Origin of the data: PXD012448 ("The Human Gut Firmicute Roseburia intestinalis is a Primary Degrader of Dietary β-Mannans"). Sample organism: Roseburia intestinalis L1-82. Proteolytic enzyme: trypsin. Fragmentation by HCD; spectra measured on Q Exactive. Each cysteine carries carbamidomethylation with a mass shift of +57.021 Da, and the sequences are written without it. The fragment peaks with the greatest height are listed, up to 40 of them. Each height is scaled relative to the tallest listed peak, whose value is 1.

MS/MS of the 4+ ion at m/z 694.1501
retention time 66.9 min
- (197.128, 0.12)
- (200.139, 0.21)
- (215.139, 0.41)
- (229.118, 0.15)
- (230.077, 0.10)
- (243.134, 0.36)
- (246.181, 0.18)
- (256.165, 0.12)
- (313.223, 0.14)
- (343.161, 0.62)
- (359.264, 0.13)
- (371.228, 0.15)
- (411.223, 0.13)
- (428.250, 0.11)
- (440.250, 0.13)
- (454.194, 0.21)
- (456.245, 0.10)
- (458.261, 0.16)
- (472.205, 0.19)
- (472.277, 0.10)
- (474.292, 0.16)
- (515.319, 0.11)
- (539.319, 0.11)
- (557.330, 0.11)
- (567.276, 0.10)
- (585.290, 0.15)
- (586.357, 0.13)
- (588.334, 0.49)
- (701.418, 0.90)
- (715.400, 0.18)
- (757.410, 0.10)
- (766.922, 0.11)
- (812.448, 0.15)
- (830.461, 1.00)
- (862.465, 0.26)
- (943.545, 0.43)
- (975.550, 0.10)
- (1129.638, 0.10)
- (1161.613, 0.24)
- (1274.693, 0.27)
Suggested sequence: AKLTTAEFIDAIKELSVLELNDLVK - confident, 99%
PTMs: none; Elemental formula: C126H213N29O40; Mass error: +6.8 ppm; Protein match: Large ribosomal subunit protein bL12 (rplL, C7G6S2); Residues: 2-26; Precursor neutral mass: 2772.571 Da
Assigned peaks: y7 = 830.461; y6 = 701.418; internal LND = 343.161; y5 = 588.334; y8 = 943.545; internal LT = 215.139; internal EL = 243.134; b12 = 1274.693; b8 = 862.465; b11 = 1161.613; b2 = 200.139; internal ELND = 472.205; y2 = 246.181; b7 = 715.400; y4 = 474.292; internal KELS = 458.261; internal IKE = 371.228; y7-H2O = 812.448; internal ID = 229.118; b3 = 313.223; b6 = 586.357; y3 = 359.264; internal LT-H2O = 197.128; b5 = 515.319; internal DAIK = 428.250; internal LNDL = 456.245; b14-H2O^2 = 757.410; b9 = 975.550; internal ND = 230.077; y10 = 1129.638; y8^2 = 472.277